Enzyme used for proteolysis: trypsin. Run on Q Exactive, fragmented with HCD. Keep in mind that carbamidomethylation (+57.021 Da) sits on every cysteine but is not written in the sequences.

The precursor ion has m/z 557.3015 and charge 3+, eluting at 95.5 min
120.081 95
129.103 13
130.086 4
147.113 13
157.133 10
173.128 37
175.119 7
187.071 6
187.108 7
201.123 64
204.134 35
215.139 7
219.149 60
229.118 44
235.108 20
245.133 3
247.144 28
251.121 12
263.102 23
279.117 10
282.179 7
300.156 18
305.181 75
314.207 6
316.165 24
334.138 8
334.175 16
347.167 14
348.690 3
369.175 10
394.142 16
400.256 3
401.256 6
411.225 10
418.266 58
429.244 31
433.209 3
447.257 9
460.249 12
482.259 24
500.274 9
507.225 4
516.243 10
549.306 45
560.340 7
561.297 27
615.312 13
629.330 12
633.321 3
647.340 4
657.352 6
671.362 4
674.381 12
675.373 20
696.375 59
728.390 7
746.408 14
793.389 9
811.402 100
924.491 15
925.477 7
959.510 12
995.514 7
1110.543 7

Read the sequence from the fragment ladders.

The 3+ precursor ion, m/z 557.3015, has neutral mass 1668.883 Da.

The y series is read from the C-terminus and starts from water plus a proton (19.018):
y1 147.113: +128.095 = K
y2 204.134: +57.021 = G
y3 305.181: +101.047 = T
y4 418.266: +113.085 = L/I
y5 549.306: +131.040 = M
y6 696.375: +147.069 = F
y7 811.402: +115.027 = D
y8 924.491: +113.089 = L/I
y9 995.514: +71.023 = A
y10 1110.543: +115.029 = D
Step from the last y ion to MH+: 559.35 = a gap that this step does not resolve

b series, N-terminal end first, starting from the mass of a proton (1.007):
b2 247.144: +246.137 = possibly F + V
b3 334.175: +87.031 = S
b4 447.257: +113.082 = L/I
b5 560.340: +113.083 = L/I
b6 675.373: +115.033 = D
b7 746.408: +71.035 = A

Reading, N- to C-terminus: <gap 246.137>SLLDALDFMLTGK (unresolved stretches are given as masses). Mass does not tell L from I, so L stands for either.

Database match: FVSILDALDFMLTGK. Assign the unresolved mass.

- FV: calculated 246.137, observed 246.137
The peptide's calculated mass is 1668.880 Da.

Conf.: 99%
What each peak is:
- 811.40: y7
- 120.08: imm F
- 305.18: y3
- 201.12: y4-NH3²⁺
- 219.15: a2
- 696.38: y6
- 418.27: y4
- 549.31: y5
- 229.12: internal LD
- 204.13: y2
- 429.24: b4-H2O
- 247.14: b2
- 316.17: b3-H2O
- 263.10: internal DF
- 235.11: internal DF-CO
- 675.37: b6
- 300.16: internal LDA
- 334.18: b3
- 394.14: internal DFM
- 924.49: y8
- 746.41: b7
- 129.10: y1-H2O
- 147.11: y1
- 251.12: internal FM-CO
- 279.12: internal FM
- 793.39: y7-H2O
- 447.26: b4
- 1110.54: y10
- 215.14: internal LT
- 995.51: y9
- 560.34: b5
- 187.11: y2-NH3
- 728.39: b7-H2O
- 657.35: b6-H2O
- 314.21: internal SIL
- 187.07: internal DA
- 130.09: y1-NH3
- 507.23: internal LDFM
- 400.26: y4-H2O
- 245.13: internal ML
- 348.69: y6²⁺